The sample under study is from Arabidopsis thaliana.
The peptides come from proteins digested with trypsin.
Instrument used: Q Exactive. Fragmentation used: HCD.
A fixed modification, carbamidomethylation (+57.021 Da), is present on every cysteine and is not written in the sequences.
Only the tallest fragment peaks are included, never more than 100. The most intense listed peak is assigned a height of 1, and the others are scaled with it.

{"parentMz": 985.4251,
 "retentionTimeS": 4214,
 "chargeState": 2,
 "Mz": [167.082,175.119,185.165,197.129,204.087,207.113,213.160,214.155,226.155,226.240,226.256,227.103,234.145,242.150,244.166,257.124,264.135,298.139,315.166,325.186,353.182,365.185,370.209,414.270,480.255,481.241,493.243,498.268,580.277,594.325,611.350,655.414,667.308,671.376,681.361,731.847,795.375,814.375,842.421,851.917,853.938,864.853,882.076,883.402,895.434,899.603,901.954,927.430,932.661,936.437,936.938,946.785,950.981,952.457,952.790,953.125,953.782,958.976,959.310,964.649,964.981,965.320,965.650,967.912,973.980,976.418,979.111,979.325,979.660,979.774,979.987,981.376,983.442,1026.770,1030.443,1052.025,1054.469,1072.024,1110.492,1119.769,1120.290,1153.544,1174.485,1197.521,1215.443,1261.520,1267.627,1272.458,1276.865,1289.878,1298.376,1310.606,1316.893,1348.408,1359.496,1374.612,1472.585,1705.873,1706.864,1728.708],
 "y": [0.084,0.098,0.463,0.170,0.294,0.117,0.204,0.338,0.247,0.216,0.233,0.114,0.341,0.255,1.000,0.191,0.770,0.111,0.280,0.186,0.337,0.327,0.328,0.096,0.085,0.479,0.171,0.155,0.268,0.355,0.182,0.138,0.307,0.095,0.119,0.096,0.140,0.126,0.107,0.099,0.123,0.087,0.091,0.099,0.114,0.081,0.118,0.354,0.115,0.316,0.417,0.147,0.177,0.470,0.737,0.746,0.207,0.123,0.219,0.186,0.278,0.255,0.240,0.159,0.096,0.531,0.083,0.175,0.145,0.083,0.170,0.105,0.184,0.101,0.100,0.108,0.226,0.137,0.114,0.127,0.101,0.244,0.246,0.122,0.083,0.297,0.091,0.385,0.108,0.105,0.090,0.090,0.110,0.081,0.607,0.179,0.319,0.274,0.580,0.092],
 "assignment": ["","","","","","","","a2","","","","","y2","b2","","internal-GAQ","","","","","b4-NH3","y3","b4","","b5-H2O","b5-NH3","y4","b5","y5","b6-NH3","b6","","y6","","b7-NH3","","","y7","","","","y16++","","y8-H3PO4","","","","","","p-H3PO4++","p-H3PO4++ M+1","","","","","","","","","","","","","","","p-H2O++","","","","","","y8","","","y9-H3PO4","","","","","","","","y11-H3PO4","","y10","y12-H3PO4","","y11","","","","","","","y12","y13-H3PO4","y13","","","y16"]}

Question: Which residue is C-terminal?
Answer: Lysine, symbol K.

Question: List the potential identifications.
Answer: QLGAQLSGSM[Oxidation]S[Phospho]FSSQMSK
Est. probability: 98%

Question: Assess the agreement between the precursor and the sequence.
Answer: Calculation gives m/z 985.4234, hence an error of +1.7 ppm.

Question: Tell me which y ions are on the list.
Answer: y2, y3, y4, y5, y6, y7, y8, y10, y11, y12, y13 and y16.

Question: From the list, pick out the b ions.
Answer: b2, b4, b5 and b6.